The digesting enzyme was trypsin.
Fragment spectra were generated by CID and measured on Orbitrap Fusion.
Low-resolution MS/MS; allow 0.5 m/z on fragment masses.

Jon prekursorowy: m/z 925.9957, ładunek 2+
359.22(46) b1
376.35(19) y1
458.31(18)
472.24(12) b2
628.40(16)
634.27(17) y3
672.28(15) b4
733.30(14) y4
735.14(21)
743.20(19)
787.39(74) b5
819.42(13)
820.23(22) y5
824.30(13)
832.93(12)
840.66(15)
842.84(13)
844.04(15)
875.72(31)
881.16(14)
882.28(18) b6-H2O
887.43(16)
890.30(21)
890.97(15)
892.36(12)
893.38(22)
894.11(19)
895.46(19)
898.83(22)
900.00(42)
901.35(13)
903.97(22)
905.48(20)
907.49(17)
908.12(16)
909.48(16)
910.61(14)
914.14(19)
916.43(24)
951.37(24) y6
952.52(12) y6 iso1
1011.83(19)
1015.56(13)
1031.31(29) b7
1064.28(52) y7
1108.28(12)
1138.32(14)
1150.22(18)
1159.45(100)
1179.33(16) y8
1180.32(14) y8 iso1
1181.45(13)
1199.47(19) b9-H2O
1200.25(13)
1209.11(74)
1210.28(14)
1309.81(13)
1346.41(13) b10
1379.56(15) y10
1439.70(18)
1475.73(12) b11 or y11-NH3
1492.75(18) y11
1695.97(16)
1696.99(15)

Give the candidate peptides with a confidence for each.
[TMT6plex]-ELAEDIMSVEEK[TMT6plex] (confidence 99%)

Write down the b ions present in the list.
b1, b2, b4, b5, b7 and b10.